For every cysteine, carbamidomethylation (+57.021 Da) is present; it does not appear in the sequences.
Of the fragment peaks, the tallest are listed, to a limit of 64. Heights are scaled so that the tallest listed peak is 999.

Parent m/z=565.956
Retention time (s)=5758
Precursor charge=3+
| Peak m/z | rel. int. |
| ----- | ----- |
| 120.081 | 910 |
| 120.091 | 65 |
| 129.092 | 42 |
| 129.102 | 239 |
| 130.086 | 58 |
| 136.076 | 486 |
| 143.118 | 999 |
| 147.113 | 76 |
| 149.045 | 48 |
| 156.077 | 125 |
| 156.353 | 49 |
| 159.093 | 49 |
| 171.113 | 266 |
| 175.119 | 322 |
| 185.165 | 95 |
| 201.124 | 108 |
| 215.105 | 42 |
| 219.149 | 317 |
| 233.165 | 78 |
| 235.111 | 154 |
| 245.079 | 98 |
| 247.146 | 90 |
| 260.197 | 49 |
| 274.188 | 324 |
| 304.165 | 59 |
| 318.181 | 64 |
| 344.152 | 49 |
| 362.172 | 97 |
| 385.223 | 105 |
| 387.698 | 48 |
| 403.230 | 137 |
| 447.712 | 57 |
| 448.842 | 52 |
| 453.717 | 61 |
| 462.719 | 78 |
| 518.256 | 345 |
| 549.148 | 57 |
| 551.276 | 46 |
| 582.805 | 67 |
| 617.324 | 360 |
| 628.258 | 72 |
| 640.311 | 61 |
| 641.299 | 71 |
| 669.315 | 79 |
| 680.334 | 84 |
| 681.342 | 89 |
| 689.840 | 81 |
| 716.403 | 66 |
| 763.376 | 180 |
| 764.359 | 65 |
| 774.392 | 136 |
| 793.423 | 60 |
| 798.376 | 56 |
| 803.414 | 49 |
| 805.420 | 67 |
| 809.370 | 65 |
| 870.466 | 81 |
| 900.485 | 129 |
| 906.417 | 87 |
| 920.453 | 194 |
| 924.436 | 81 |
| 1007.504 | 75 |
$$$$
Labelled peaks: 120.081 [F immonium] | 143.118 [a2] | 171.113 [b2] | 175.119 [y1] | 219.149 [VF-CO internal] | 245.079 [DE internal] | 247.146 [VF internal] | 274.188 [y2] | 318.181 [b3] | 362.172 [FVD internal] | 385.223 [y3-H2O] | 403.230 [y3] | 518.256 [y4] | 582.805 [y10++] | 617.324 [y5] | 640.311 [y11++] | 689.840 [y12++] | 716.403 [y6] | 763.376 [y13++] | 803.414 [y7] | 900.485 [y8]
Candidate sequences: {"AVFVDLEPSVVDEVR and a sodium ion in place of a proton (+21.982 Da), position not fixed by the fragments": "90%"}
Neutral mass: 1694.846 Da

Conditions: The proteins were cleaved with trypsin. MS/MS acquired on Q Exactive HF.